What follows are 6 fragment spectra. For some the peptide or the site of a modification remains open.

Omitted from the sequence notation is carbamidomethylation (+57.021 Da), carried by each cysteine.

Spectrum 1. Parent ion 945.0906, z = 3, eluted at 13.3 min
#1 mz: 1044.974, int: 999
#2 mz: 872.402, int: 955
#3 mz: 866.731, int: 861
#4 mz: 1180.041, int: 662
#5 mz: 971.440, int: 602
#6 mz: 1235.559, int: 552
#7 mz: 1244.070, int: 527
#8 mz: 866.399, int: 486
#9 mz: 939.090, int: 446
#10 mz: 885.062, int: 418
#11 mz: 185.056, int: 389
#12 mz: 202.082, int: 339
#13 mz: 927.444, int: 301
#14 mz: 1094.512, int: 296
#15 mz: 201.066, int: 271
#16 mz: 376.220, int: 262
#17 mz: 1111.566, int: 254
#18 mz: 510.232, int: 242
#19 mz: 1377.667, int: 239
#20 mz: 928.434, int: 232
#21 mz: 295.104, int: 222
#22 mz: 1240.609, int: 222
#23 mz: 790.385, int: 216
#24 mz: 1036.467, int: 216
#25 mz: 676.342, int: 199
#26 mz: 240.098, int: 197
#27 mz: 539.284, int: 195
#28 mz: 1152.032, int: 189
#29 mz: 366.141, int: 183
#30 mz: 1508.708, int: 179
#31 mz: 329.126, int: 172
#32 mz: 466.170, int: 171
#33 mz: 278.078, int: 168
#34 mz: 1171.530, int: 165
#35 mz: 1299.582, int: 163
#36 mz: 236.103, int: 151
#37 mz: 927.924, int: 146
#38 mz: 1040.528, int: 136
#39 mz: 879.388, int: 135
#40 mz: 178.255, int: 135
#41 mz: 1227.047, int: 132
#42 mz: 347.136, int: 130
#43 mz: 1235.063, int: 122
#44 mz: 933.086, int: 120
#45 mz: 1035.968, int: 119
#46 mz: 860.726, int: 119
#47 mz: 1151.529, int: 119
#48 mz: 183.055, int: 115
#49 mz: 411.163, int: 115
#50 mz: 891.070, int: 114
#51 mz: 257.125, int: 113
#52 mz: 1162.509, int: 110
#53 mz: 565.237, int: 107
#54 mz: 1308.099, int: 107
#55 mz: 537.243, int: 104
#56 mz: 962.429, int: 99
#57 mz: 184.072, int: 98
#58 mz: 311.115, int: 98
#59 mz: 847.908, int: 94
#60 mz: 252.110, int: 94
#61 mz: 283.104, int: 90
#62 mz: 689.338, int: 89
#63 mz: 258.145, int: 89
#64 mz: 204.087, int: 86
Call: W[Dioxidation]QQGNVFSCSVMHEALHNHYTQK (good, 90%)
Precursor mass error: +0.1 ppm
Residues the ladder does not order: S10-V11, T21-K23
Marked peaks:
#1 mz: 1044.974, int: 999 <y17++>
#2 mz: 872.402, int: 955 <y22+++>
#3 mz: 866.731, int: 861 <none>
#4 mz: 1180.041, int: 662 <y20++>
#5 mz: 971.440, int: 602 <y16++>
#6 mz: 1235.559, int: 552 <y21-NH3++>
#7 mz: 1244.070, int: 527 <y21++>
#8 mz: 866.399, int: 486 <none>
#9 mz: 939.090, int: 446 <prec-H2O+++>
#10 mz: 885.062, int: 418 <none>
#11 mz: 185.056, int: 389 <none>
#12 mz: 202.082, int: 339 <none>
#13 mz: 927.444, int: 301 <y7>
#14 mz: 1094.512, int: 296 <y18++>
#15 mz: 201.066, int: 271 <none>
#16 mz: 376.220, int: 262 <y3>
#17 mz: 1111.566, int: 254 <y9>
#18 mz: 510.232, int: 242 <none>
#19 mz: 1377.667, int: 239 <y11>
#20 mz: 928.434, int: 232 <none>
#21 mz: 295.104, int: 222 <none>
#22 mz: 1240.609, int: 222 <y10>
#23 mz: 790.385, int: 216 <y6>
#24 mz: 1036.467, int: 216 <y17-NH3++>
#25 mz: 676.342, int: 199 <y5>
#26 mz: 240.098, int: 197 <none>
#27 mz: 539.284, int: 195 <y4>
#28 mz: 1152.032, int: 189 <y19++ iso1>
#29 mz: 366.141, int: 183 <none>
#30 mz: 1508.708, int: 179 <y12>
#31 mz: 329.126, int: 172 <b2-H2O>
#32 mz: 466.170, int: 171 <none>
#33 mz: 278.078, int: 168 <none>
#34 mz: 1171.530, int: 165 <y20-NH3++>
#35 mz: 1299.582, int: 163 <y22-NH3++>
#36 mz: 236.103, int: 151 <none>
#37 mz: 927.924, int: 146 <y15++>
#38 mz: 1040.528, int: 136 <y8>
#39 mz: 879.388, int: 135 <none>
#40 mz: 178.255, int: 135 <none>
#41 mz: 1227.047, int: 132 <none>
#42 mz: 347.136, int: 130 <b2>
#43 mz: 1235.063, int: 122 <y21-H2O++>
#44 mz: 933.086, int: 120 <none>
#45 mz: 1035.968, int: 119 <y17-H2O++>
#46 mz: 860.726, int: 119 <none>
#47 mz: 1151.529, int: 119 <y19++>
#48 mz: 183.055, int: 115 <none>
#49 mz: 411.163, int: 115 <none>
#50 mz: 891.070, int: 114 <none>
#51 mz: 257.125, int: 113 <internal-QQ>
#52 mz: 1162.509, int: 110 <none>
#53 mz: 565.237, int: 107 <none>
#54 mz: 1308.099, int: 107 <y22++>
#55 mz: 537.243, int: 104 <none>
#56 mz: 962.429, int: 99 <y16-H2O++>
#57 mz: 184.072, int: 98 <none>
#58 mz: 311.115, int: 98 <none>
#59 mz: 847.908, int: 94 <y14++>
#60 mz: 252.110, int: 94 <internal-HN>
#61 mz: 283.104, int: 90 <none>
#62 mz: 689.338, int: 89 <y11++>
#63 mz: 258.145, int: 89 <y2-NH3>
#64 mz: 204.087, int: 86 <none>

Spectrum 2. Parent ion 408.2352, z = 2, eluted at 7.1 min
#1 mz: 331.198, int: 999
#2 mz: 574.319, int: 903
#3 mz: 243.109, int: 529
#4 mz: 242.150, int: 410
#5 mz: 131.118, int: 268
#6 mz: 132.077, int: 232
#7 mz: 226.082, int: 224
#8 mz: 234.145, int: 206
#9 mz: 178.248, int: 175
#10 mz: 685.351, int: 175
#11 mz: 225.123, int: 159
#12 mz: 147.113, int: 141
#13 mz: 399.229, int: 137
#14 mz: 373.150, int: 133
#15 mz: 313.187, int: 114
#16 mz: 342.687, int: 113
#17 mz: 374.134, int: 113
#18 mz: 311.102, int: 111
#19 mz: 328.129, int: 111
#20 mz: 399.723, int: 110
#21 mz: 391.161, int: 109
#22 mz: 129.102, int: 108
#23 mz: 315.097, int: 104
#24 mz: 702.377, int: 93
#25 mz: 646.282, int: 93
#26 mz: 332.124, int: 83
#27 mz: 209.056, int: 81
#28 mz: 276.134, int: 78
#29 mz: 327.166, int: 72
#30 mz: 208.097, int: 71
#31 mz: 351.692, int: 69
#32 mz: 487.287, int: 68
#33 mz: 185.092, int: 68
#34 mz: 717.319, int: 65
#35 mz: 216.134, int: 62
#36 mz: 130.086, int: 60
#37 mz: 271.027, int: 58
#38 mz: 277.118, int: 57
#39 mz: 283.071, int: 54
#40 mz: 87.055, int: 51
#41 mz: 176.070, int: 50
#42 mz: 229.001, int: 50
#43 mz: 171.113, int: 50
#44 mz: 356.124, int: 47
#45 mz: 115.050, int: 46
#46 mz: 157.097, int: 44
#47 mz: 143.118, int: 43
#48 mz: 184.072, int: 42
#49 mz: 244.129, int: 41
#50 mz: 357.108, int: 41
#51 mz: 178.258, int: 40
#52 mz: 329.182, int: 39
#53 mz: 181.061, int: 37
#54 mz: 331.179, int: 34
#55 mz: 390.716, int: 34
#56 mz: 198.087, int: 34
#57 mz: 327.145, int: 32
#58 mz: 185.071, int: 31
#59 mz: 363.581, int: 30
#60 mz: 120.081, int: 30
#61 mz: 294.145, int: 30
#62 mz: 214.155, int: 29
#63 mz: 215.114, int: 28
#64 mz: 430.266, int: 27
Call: LQSGVPSK (firm, 99%)
Precursor mass error: +1.2 ppm
Source protein: Immunoglobulin kappa variable 1-16 (IGKV1-16, P04430)
Termini: one end was not made by the enzyme
Residues the ladder does not order: none
Marked peaks:
#1 mz: 331.198, int: 999 <y3>
#2 mz: 574.319, int: 903 <y6>
#3 mz: 243.109, int: 529 <none>
#4 mz: 242.150, int: 410 <b2>
#5 mz: 131.118, int: 268 <none>
#6 mz: 132.077, int: 232 <none>
#7 mz: 226.082, int: 224 <none>
#8 mz: 234.145, int: 206 <y2>
#9 mz: 178.248, int: 175 <none>
#10 mz: 685.351, int: 175 <y7-NH3>
#11 mz: 225.123, int: 159 <b2-NH3>
#12 mz: 147.113, int: 141 <y1>
#13 mz: 399.229, int: 137 <prec-H2O++>
#14 mz: 373.150, int: 133 <none>
#15 mz: 313.187, int: 114 <y3-H2O>
#16 mz: 342.687, int: 113 <y7-H2O++>
#17 mz: 374.134, int: 113 <none>
#18 mz: 311.102, int: 111 <none>
#19 mz: 328.129, int: 111 <none>
#20 mz: 399.723, int: 110 <prec-NH3++>
#21 mz: 391.161, int: 109 <none>
#22 mz: 129.102, int: 108 <y1-H2O>
#23 mz: 315.097, int: 104 <none>
#24 mz: 702.377, int: 93 <y7>
#25 mz: 646.282, int: 93 <none>
#26 mz: 332.124, int: 83 <none>
#27 mz: 209.056, int: 81 <none>
#28 mz: 276.134, int: 78 <none>
#29 mz: 327.166, int: 72 <none>
#30 mz: 208.097, int: 71 <none>
#31 mz: 351.692, int: 69 <y7++>
#32 mz: 487.287, int: 68 <y5>
#33 mz: 185.092, int: 68 <internal-PS>
#34 mz: 717.319, int: 65 <none>
#35 mz: 216.134, int: 62 <y2-H2O>
#36 mz: 130.086, int: 60 <y1-NH3>
#37 mz: 271.027, int: 58 <none>
#38 mz: 277.118, int: 57 <none>
#39 mz: 283.071, int: 54 <none>
#40 mz: 87.055, int: 51 <none>
#41 mz: 176.070, int: 50 <none>
#42 mz: 229.001, int: 50 <none>
#43 mz: 171.113, int: 50 <none>
#44 mz: 356.124, int: 47 <none>
#45 mz: 115.050, int: 46 <none>
#46 mz: 157.097, int: 44 <internal-GV>
#47 mz: 143.118, int: 43 <none>
#48 mz: 184.072, int: 42 <none>
#49 mz: 244.129, int: 41 <internal-SGV>
#50 mz: 357.108, int: 41 <none>
#51 mz: 178.258, int: 40 <none>
#52 mz: 329.182, int: 39 <b3>
#53 mz: 181.061, int: 37 <none>
#54 mz: 331.179, int: 34 <none>
#55 mz: 390.716, int: 34 <none>
#56 mz: 198.087, int: 34 <none>
#57 mz: 327.145, int: 32 <none>
#58 mz: 185.071, int: 31 <none>
#59 mz: 363.581, int: 30 <none>
#60 mz: 120.081, int: 30 <none>
#61 mz: 294.145, int: 30 <none>
#62 mz: 214.155, int: 29 <a2>
#63 mz: 215.114, int: 28 <none>
#64 mz: 430.266, int: 27 <y4>

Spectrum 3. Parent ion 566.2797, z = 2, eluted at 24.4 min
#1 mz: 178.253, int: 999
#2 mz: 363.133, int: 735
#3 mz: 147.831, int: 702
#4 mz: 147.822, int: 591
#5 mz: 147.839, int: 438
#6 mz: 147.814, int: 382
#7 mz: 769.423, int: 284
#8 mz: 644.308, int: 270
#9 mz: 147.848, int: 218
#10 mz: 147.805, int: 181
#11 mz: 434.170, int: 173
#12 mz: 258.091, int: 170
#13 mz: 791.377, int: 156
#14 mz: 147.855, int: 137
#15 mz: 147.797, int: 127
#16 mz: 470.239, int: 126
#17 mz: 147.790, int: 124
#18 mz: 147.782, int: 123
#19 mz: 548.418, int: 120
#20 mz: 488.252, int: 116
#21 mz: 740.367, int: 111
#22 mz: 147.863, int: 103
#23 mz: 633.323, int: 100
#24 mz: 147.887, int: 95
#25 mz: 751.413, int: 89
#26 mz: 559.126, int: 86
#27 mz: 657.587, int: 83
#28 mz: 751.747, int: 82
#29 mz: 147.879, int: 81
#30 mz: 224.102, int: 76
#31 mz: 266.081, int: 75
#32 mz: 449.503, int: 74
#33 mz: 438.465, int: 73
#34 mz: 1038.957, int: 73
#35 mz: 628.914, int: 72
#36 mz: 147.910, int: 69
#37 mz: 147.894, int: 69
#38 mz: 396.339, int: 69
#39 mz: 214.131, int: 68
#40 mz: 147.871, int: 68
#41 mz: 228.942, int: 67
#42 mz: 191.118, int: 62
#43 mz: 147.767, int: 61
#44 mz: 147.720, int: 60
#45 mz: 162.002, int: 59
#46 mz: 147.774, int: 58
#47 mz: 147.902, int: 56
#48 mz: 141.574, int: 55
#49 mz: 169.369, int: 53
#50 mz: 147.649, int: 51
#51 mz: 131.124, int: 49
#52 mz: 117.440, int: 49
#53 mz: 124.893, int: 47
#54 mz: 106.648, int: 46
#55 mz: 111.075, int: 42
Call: GPSVFPLAPCS (firm, 99%)
Precursor mass error: +1.6 ppm
Termini: one end was not made by the enzyme
Residues the ladder does not order: G1-V4, P6-L7, C10-S11
Marked peaks:
#1 mz: 178.253, int: 999 <none>
#2 mz: 363.133, int: 735 <y3>
#3 mz: 147.831, int: 702 <none>
#4 mz: 147.822, int: 591 <none>
#5 mz: 147.839, int: 438 <none>
#6 mz: 147.814, int: 382 <none>
#7 mz: 769.423, int: 284 <b8>
#8 mz: 644.308, int: 270 <y6>
#9 mz: 147.848, int: 218 <none>
#10 mz: 147.805, int: 181 <none>
#11 mz: 434.170, int: 173 <y4>
#12 mz: 258.091, int: 170 <none>
#13 mz: 791.377, int: 156 <y7>
#14 mz: 147.855, int: 137 <none>
#15 mz: 147.797, int: 127 <none>
#16 mz: 470.239, int: 126 <b5-H2O>
#17 mz: 147.790, int: 124 <none>
#18 mz: 147.782, int: 123 <none>
#19 mz: 548.418, int: 120 <none>
#20 mz: 488.252, int: 116 <b5>
#21 mz: 740.367, int: 111 <none>
#22 mz: 147.863, int: 103 <none>
#23 mz: 633.323, int: 100 <none>
#24 mz: 147.887, int: 95 <none>
#25 mz: 751.413, int: 89 <b8-H2O>
#26 mz: 559.126, int: 86 <none>
#27 mz: 657.587, int: 83 <none>
#28 mz: 751.747, int: 82 <none>
#29 mz: 147.879, int: 81 <none>
#30 mz: 224.102, int: 76 <b3-H2O>
#31 mz: 266.081, int: 75 <y2>
#32 mz: 449.503, int: 74 <none>
#33 mz: 438.465, int: 73 <none>
#34 mz: 1038.957, int: 73 <none>
#35 mz: 628.914, int: 72 <none>
#36 mz: 147.910, int: 69 <none>
#37 mz: 147.894, int: 69 <none>
#38 mz: 396.339, int: 69 <none>
#39 mz: 214.131, int: 68 <none>
#40 mz: 147.871, int: 68 <none>
#41 mz: 228.942, int: 67 <none>
#42 mz: 191.118, int: 62 <none>
#43 mz: 147.767, int: 61 <none>
#44 mz: 147.720, int: 60 <none>
#45 mz: 162.002, int: 59 <none>
#46 mz: 147.774, int: 58 <none>
#47 mz: 147.902, int: 56 <none>
#48 mz: 141.574, int: 55 <none>
#49 mz: 169.369, int: 53 <none>
#50 mz: 147.649, int: 51 <none>
#51 mz: 131.124, int: 49 <none>
#52 mz: 117.440, int: 49 <none>
#53 mz: 124.893, int: 47 <none>
#54 mz: 106.648, int: 46 <none>
#55 mz: 111.075, int: 42 <none>

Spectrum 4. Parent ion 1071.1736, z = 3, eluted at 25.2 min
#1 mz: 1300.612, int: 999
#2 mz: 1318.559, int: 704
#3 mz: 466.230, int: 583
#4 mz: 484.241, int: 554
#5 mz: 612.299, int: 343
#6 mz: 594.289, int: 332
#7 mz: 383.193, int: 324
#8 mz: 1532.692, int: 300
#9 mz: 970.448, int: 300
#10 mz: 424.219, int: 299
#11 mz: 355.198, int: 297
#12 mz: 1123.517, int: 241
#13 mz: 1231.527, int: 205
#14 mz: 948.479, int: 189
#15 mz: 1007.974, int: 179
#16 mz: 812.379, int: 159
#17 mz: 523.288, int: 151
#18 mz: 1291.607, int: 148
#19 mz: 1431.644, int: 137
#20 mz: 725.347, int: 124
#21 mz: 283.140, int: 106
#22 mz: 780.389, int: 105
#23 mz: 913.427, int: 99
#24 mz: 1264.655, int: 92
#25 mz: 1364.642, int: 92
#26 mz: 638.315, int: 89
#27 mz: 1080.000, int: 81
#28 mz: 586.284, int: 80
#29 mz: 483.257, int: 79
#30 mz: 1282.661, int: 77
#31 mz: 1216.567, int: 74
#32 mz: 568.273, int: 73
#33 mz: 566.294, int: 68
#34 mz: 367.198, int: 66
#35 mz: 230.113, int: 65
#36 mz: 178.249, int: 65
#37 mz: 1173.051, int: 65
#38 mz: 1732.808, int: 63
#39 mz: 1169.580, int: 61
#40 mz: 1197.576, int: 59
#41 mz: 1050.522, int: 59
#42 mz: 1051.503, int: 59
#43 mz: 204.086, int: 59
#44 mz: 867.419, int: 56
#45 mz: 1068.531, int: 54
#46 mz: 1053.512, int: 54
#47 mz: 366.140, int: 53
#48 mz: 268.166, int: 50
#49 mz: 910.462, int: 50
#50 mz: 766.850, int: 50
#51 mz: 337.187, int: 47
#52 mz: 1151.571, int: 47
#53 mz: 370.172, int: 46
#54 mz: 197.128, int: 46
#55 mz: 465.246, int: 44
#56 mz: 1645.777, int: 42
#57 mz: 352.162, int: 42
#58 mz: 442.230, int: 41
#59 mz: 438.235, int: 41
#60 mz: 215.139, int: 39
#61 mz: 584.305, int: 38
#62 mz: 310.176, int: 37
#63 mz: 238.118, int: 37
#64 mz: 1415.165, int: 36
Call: TDPPIIEGNMEAARAVDLIPW[Dioxidation]M[Oxidation]EYEFR (speculative, 25%) / anything else (fair, 75%)
Marked peaks:
#1 mz: 1300.612, int: 999 <none>
#2 mz: 1318.559, int: 704 <y9>
#3 mz: 466.230, int: 583 <none>
#4 mz: 484.241, int: 554 <none>
#5 mz: 612.299, int: 343 <none>
#6 mz: 594.289, int: 332 <none>
#7 mz: 383.193, int: 324 <none>
#8 mz: 1532.692, int: 300 <none>
#9 mz: 970.448, int: 300 <none>
#10 mz: 424.219, int: 299 <none>
#11 mz: 355.198, int: 297 <none>
#12 mz: 1123.517, int: 241 <none>
#13 mz: 1231.527, int: 205 <none>
#14 mz: 948.479, int: 189 <none>
#15 mz: 1007.974, int: 179 <y16++>
#16 mz: 812.379, int: 159 <none>
#17 mz: 523.288, int: 151 <none>
#18 mz: 1291.607, int: 148 <none>
#19 mz: 1431.644, int: 137 <y10>
#20 mz: 725.347, int: 124 <none>
#21 mz: 283.140, int: 106 <none>
#22 mz: 780.389, int: 105 <none>
#23 mz: 913.427, int: 99 <none>
#24 mz: 1264.655, int: 92 <none>
#25 mz: 1364.642, int: 92 <none>
#26 mz: 638.315, int: 89 <none>
#27 mz: 1080.000, int: 81 <none>
#28 mz: 586.284, int: 80 <none>
#29 mz: 483.257, int: 79 <none>
#30 mz: 1282.661, int: 77 <none>
#31 mz: 1216.567, int: 74 <none>
#32 mz: 568.273, int: 73 <none>
#33 mz: 566.294, int: 68 <none>
#34 mz: 367.198, int: 66 <none>
#35 mz: 230.113, int: 65 <none>
#36 mz: 178.249, int: 65 <none>
#37 mz: 1173.051, int: 65 <none>
#38 mz: 1732.808, int: 63 <none>
#39 mz: 1169.580, int: 61 <none>
#40 mz: 1197.576, int: 59 <none>
#41 mz: 1050.522, int: 59 <none>
#42 mz: 1051.503, int: 59 <none>
#43 mz: 204.086, int: 59 <none>
#44 mz: 867.419, int: 56 <none>
#45 mz: 1068.531, int: 54 <none>
#46 mz: 1053.512, int: 54 <none>
#47 mz: 366.140, int: 53 <none>
#48 mz: 268.166, int: 50 <none>
#49 mz: 910.462, int: 50 <none>
#50 mz: 766.850, int: 50 <none>
#51 mz: 337.187, int: 47 <none>
#52 mz: 1151.571, int: 47 <none>
#53 mz: 370.172, int: 46 <none>
#54 mz: 197.128, int: 46 <none>
#55 mz: 465.246, int: 44 <none>
#56 mz: 1645.777, int: 42 <y12>
#57 mz: 352.162, int: 42 <none>
#58 mz: 442.230, int: 41 <none>
#59 mz: 438.235, int: 41 <none>
#60 mz: 215.139, int: 39 <none>
#61 mz: 584.305, int: 38 <none>
#62 mz: 310.176, int: 37 <none>
#63 mz: 238.118, int: 37 <none>
#64 mz: 1415.165, int: 36 <none>

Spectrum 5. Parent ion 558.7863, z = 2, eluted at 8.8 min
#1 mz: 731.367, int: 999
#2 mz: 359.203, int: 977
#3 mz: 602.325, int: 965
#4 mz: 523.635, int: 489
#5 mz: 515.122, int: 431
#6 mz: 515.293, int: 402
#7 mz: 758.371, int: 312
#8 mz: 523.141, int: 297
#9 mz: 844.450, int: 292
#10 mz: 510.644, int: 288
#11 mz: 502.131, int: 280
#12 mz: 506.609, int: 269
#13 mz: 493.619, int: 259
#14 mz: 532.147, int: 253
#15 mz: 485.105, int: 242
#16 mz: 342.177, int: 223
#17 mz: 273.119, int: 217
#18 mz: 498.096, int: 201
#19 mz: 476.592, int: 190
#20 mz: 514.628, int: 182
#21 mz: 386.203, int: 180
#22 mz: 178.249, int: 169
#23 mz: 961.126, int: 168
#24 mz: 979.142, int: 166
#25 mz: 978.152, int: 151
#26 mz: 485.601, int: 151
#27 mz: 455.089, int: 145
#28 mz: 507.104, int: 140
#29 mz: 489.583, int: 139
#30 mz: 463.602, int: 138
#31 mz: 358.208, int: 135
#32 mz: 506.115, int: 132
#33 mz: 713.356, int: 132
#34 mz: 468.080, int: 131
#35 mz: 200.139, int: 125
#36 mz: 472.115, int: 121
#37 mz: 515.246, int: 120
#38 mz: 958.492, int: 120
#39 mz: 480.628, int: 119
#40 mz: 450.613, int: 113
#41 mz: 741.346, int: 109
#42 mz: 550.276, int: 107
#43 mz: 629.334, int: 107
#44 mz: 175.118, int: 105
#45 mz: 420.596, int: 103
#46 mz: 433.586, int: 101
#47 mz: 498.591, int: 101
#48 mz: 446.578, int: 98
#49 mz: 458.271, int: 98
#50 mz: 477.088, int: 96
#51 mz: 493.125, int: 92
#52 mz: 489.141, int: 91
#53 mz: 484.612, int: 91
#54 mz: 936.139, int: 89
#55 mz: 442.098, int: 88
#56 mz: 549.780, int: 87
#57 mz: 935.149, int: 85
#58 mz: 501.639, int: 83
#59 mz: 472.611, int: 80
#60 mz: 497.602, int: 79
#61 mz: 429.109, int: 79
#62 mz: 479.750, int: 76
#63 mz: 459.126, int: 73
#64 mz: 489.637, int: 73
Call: GSQLEDQALR (tentative, 60%) / anything else (tentative, 40%)
Marked peaks:
#1 mz: 731.367, int: 999 <y6>
#2 mz: 359.203, int: 977 <none>
#3 mz: 602.325, int: 965 <y5>
#4 mz: 523.635, int: 489 <none>
#5 mz: 515.122, int: 431 <none>
#6 mz: 515.293, int: 402 <none>
#7 mz: 758.371, int: 312 <none>
#8 mz: 523.141, int: 297 <none>
#9 mz: 844.450, int: 292 <y7>
#10 mz: 510.644, int: 288 <none>
#11 mz: 502.131, int: 280 <none>
#12 mz: 506.609, int: 269 <none>
#13 mz: 493.619, int: 259 <none>
#14 mz: 532.147, int: 253 <none>
#15 mz: 485.105, int: 242 <none>
#16 mz: 342.177, int: 223 <none>
#17 mz: 273.119, int: 217 <b3>
#18 mz: 498.096, int: 201 <none>
#19 mz: 476.592, int: 190 <none>
#20 mz: 514.628, int: 182 <none>
#21 mz: 386.203, int: 180 <b4>
#22 mz: 178.249, int: 169 <none>
#23 mz: 961.126, int: 168 <none>
#24 mz: 979.142, int: 166 <none>
#25 mz: 978.152, int: 151 <none>
#26 mz: 485.601, int: 151 <none>
#27 mz: 455.089, int: 145 <none>
#28 mz: 507.104, int: 140 <none>
#29 mz: 489.583, int: 139 <none>
#30 mz: 463.602, int: 138 <none>
#31 mz: 358.208, int: 135 <a4>
#32 mz: 506.115, int: 132 <none>
#33 mz: 713.356, int: 132 <y6-H2O>
#34 mz: 468.080, int: 131 <none>
#35 mz: 200.139, int: 125 <none>
#36 mz: 472.115, int: 121 <none>
#37 mz: 515.246, int: 120 <b5>
#38 mz: 958.492, int: 120 <none>
#39 mz: 480.628, int: 119 <none>
#40 mz: 450.613, int: 113 <none>
#41 mz: 741.346, int: 109 <none>
#42 mz: 550.276, int: 107 <prec-NH3++>
#43 mz: 629.334, int: 107 <none>
#44 mz: 175.118, int: 105 <y1>
#45 mz: 420.596, int: 103 <none>
#46 mz: 433.586, int: 101 <none>
#47 mz: 498.591, int: 101 <none>
#48 mz: 446.578, int: 98 <none>
#49 mz: 458.271, int: 98 <none>
#50 mz: 477.088, int: 96 <none>
#51 mz: 493.125, int: 92 <none>
#52 mz: 489.141, int: 91 <none>
#53 mz: 484.612, int: 91 <none>
#54 mz: 936.139, int: 89 <none>
#55 mz: 442.098, int: 88 <none>
#56 mz: 549.780, int: 87 <prec-H2O++>
#57 mz: 935.149, int: 85 <none>
#58 mz: 501.639, int: 83 <none>
#59 mz: 472.611, int: 80 <none>
#60 mz: 497.602, int: 79 <none>
#61 mz: 429.109, int: 79 <none>
#62 mz: 479.750, int: 76 <none>
#63 mz: 459.126, int: 73 <none>
#64 mz: 489.637, int: 73 <none>

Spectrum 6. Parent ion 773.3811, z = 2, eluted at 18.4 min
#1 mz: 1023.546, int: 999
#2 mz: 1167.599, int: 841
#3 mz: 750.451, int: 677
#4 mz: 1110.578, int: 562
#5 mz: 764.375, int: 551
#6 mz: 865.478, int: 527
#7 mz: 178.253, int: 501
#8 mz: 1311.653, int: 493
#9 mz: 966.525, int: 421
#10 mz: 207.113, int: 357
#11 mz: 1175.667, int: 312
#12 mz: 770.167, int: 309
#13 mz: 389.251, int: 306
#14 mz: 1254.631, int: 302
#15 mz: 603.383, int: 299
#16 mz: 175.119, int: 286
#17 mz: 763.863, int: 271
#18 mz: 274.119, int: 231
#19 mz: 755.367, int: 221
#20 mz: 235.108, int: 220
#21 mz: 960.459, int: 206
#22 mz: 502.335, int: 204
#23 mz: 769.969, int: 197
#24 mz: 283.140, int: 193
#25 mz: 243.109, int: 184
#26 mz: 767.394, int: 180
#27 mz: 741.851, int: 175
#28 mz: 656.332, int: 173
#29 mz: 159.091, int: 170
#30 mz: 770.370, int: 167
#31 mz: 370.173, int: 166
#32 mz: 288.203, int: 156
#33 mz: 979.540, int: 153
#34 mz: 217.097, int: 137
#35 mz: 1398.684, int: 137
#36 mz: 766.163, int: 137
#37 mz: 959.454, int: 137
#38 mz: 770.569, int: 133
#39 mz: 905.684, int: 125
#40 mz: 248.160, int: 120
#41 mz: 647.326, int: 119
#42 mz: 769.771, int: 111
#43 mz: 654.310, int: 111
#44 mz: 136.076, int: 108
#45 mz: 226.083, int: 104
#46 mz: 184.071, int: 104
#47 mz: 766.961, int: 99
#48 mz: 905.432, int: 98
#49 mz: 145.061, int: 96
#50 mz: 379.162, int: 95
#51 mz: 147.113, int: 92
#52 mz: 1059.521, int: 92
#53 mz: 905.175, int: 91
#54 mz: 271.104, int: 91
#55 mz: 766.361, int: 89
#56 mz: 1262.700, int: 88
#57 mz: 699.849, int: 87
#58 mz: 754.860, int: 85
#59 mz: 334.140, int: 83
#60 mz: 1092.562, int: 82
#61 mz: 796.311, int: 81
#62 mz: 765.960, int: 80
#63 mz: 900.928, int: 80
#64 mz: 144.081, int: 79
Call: unassigned

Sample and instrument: The sample was sourced from Homo sapiens. Digest: trypsin. Instrument: Orbitrap Fusion Lumos, HCD.